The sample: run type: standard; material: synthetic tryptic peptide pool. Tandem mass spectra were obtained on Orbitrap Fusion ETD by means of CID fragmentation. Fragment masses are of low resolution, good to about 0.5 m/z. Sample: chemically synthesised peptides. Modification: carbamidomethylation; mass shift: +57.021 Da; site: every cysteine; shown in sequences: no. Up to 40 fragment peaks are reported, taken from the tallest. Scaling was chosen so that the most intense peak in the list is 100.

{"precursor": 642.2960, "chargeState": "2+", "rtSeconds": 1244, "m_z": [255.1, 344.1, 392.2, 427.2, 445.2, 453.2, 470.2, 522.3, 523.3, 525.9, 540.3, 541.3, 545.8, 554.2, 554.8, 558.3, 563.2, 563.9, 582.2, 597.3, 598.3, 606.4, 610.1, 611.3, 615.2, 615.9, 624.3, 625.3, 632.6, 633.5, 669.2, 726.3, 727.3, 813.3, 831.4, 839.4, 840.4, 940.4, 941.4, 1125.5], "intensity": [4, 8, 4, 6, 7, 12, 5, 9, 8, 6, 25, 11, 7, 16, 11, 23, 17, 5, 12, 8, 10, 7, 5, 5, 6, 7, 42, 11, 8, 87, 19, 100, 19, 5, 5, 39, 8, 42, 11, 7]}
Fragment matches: 344.1 b4 | 427.2 b5-H2O | 445.2 b5 | 453.2 y3 | 525.9 y9-H2O^2+ | 540.3 b6-H2O | 541.3 b6-H2O 13C | 554.2 y10-H2O^2+ | 558.3 b6 | 563.2 y10^2+ | 582.2 y4 | 597.3 b7-H2O | 598.3 b7-NH3 | 615.2 b7 | 633.5 p-H2O^2+ | 669.2 y5 | 726.3 y6 | 727.3 y6 13C | 813.3 b9-H2O | 831.4 b9 | 839.4 y7 | 840.4 y7 13C | 940.4 y8 | 941.4 y8 13C | 1125.5 y10
Putative peptide: SAGQTLGSEYDR
How sure: secure, 99%
Runners-up: n/a
PTMs: none | Formula: C52H82N16O22 | Calculated mass: 1282.5790 Da | Intensity explained: 79% | Bond coverage: 7 of 11 | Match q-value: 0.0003 | Measured neutral mass: 1282.577 Da